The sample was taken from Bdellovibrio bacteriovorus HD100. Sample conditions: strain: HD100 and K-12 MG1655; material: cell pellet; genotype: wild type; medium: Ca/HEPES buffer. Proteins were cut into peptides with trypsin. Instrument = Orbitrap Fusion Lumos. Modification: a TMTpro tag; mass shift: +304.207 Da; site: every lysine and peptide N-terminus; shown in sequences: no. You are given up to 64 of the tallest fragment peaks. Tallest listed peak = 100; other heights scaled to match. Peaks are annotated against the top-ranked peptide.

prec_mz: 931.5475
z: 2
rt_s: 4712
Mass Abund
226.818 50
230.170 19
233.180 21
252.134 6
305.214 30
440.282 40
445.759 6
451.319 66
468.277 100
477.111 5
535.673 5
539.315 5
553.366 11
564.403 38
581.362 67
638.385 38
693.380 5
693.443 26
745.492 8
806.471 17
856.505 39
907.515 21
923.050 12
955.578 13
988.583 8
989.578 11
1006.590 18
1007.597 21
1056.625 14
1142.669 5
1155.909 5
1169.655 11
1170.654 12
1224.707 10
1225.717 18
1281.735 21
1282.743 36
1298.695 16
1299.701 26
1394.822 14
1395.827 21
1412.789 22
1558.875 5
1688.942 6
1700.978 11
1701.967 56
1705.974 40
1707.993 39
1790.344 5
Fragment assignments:
| m/z | ion |
|---|---|
| 451.319 | y1+ |
| 564.403 | y2+ |
| 693.443 | y3+ |
| 856.505 | y4+ |
| 955.578 | y5+ |
| 1056.625 | y6+ |
| 1224.707 | y8+ |
| 1281.735 | y9+ |
| 1394.822 | y10+ |
| 468.277 | b1+ |
| 581.362 | b2+ |
| 638.385 | b3+ |
| 806.471 | b5+ |
| 907.515 | b6+ |
| 1006.590 | b7+ |
| 1169.655 | b8+ |
| 1298.695 | b9+ |
| 988.583 | b7-H2O+ |
| 440.282 | a1+ |
| 553.366 | a2+ |
| 305.214 | whole tag |
| 1007.597 | b7+ isotope |
| 1170.654 | b8+ isotope |
| 1395.827 | y10+ isotope |
Assignment: YLGPATVYEIK - very strong
PTMs: only the fixed ones | Monoisotopic mass: 1861.0846 Da | Precursor mass error: -2.2 ppm | Intensity explained: 61% | Backbone bonds with an ion: 9 of 10 | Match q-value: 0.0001 | Source protein: Uncharacterized protein (Bd0991, Q6MP73) | Protein positions: 173-183 | Taxon: Bdellovibrio bacteriovorus | Neutral mass: 1861.080 Da